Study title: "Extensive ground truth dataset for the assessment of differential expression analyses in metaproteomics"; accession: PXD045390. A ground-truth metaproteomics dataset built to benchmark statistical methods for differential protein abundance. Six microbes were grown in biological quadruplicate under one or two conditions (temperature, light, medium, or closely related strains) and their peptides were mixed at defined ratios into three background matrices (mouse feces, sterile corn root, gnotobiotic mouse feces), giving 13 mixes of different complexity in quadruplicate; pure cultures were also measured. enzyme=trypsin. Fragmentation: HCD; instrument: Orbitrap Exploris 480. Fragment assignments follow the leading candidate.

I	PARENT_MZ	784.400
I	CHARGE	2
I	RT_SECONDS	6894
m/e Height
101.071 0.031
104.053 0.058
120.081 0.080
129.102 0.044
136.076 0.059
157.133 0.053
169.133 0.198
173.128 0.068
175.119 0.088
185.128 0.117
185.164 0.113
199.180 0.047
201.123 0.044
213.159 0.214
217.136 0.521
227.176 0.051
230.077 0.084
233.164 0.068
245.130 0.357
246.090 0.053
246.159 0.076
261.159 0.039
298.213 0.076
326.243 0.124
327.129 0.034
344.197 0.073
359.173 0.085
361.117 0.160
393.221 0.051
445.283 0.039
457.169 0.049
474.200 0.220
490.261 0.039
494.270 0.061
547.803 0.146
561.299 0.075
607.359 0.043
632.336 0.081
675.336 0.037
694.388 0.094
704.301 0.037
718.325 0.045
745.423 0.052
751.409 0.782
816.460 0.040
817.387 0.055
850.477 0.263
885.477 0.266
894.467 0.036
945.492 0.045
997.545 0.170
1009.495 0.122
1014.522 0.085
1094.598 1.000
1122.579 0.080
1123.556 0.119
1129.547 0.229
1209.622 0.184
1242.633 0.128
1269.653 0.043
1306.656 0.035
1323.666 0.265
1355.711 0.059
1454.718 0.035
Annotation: 175.119 y1 +R | 246.159 y2 +A | 393.221 y3 +F | 494.270 y4 +T | 607.359 y5 +L | 694.388 y6 +S | 751.409 y7 +G | 850.477 y8 +V | 997.545 y9 +F | 1094.598 y10 +P | 547.803 y10^2 | 1209.622 y11 +D | 1323.666 y12 +N | 1454.718 y13 +M | 245.130 b2 +IM | 359.173 b3 +N | 474.200 b4 +D | 718.325 b6 +PF | 817.387 b7 +V | 1306.656 y12-17 | 457.169 b4-17 | 217.136 a2 | 173.128 int SL-28 | 201.123 int SL | 230.077 int ND | 246.090 int MN | 327.129 int NDP | 344.197 int PFV | 361.117 int MND | 104.053 imm M | 120.081 imm F
Match: IMNDPFVGSLTFAR, 99%
Bonds covered: 13 of 13
Probable second peptide in the scan: IALFIDGANLYAASK [z=2] - 185.128 b2 | 298.213 b3 | 445.283 b4 | 894.467 y9 | 1009.495 y10 | 1122.579 y11 | 1269.653 y12